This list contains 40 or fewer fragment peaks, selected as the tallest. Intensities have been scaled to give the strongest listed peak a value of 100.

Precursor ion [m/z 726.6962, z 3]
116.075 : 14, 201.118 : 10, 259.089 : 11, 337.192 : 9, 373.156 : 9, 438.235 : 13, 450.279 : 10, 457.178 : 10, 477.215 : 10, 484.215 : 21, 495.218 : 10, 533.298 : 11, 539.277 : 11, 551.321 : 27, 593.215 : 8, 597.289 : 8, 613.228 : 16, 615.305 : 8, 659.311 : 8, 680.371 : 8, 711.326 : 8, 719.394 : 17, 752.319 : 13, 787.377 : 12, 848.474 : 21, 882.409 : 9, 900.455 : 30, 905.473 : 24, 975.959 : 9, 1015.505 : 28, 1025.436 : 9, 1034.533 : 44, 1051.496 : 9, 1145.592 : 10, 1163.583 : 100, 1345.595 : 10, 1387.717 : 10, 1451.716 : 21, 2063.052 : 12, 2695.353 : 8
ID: LPAPATPAEGEEPSTSGTQQLP (very likely)
Formula: C93H148N24O36
Matched intensity: 59%
Bond coverage: 8 of 21
From protein: NEDD4-like E3 ubiquitin-protein ligase WWP2 (WWP2, O00308)
Fragment ions:
m/z 116.075: y1
m/z 337.192: internal-PAPA
m/z 450.279: b5
m/z 484.215: internal-PAEGE
m/z 533.298: b6-H2O
m/z 551.321: b6
m/z 719.394: b8
m/z 848.474: b9
m/z 900.455: y9-H2O
m/z 905.473: b10
m/z 1015.505: y10
m/z 1034.533: b11
m/z 1145.592: b12-H2O
m/z 1163.583: b12
m/z 2063.052: b21

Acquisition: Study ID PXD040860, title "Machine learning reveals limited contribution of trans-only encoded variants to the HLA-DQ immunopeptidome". Organism: Homo sapiens. Recorded for this sample: run type: fraction series; strain: IHW09093; material: HLA-homozygous B lymphoblastoid cells; medium: RPMI with 15% fetal bovine serum and sodium pyruvate; extract: HLA-DQ-bound peptides (SPVL3 antibody affinity eluate); fraction: RP-HPLC fraction 20. Take into account that no protease digestion was applied to these peptides. Spectrometer: TripleTOF 5600.